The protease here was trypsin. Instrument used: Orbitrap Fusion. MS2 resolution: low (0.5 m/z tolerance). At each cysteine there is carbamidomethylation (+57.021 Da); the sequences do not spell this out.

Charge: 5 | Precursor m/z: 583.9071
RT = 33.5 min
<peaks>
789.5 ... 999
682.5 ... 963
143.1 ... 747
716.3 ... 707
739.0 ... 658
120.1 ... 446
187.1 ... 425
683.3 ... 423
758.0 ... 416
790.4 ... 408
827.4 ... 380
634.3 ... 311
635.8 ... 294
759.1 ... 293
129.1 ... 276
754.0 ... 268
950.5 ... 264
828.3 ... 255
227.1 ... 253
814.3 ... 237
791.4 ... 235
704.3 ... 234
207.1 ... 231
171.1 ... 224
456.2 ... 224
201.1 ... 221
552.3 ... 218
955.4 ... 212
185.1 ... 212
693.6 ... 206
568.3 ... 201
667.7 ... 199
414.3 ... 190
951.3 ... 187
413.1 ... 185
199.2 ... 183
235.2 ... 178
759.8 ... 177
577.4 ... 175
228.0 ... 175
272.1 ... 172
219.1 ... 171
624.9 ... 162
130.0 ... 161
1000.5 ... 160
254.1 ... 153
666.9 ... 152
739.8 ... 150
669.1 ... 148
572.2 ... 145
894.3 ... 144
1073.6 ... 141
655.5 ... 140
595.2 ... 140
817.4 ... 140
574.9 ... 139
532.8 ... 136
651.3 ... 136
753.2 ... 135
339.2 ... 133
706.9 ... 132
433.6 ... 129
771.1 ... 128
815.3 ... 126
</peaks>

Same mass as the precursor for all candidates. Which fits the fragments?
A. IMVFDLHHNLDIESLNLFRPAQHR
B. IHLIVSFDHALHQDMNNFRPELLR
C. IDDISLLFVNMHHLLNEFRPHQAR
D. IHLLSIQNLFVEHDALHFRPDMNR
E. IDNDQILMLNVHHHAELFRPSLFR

(C)
Matched b and y ions per candidate: 6 for A, 4 for B, 16 for C, 3 for D and 3 for E.

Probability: 98%
Explained peaks:
- y17^3+, 716.3
- F immonium, 120.1
- y15^3+ or y10^2+, 634.3
- y18^3+, 754.0
- y15^2+, 950.5
- y7^2+, 456.2
- a2, 201.1
- y16^2+, 1000.5
- y17^2+, 1073.6